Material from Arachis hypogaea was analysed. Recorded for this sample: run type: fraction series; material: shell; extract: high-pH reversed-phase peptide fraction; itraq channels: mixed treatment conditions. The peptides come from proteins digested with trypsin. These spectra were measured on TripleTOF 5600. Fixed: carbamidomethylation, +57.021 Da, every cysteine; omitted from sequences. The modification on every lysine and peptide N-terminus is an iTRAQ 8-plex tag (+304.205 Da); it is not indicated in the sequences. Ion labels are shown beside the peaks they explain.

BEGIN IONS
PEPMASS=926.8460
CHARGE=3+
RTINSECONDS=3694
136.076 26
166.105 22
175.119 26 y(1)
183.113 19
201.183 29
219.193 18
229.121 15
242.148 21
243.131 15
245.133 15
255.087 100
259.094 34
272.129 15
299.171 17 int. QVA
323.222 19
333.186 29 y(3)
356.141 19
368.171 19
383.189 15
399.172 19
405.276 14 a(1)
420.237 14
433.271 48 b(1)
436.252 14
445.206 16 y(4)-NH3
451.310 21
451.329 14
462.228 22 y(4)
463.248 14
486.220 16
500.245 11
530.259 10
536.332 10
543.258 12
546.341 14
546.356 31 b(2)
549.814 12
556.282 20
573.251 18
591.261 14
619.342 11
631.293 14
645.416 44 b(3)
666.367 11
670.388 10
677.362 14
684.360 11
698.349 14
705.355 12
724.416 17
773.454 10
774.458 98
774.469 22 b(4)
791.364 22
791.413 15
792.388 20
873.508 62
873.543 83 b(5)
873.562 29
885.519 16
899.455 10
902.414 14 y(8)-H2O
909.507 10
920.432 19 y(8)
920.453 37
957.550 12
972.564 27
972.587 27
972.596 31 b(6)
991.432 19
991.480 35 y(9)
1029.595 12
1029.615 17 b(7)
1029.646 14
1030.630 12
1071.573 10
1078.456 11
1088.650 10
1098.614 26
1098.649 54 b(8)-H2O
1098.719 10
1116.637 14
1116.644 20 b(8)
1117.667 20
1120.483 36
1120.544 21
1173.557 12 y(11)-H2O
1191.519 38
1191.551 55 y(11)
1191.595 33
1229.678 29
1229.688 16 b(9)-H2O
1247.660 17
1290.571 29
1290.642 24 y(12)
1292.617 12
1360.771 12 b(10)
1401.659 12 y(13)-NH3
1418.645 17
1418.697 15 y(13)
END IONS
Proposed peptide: QIVEVVGSMLQVAEAESLEEGTR [near certain]
Elemental formula: C111[13C]7H200N31[15N]O42S
Precursor mass error: +26.5 ppm
Bonds covered: 16 of 22
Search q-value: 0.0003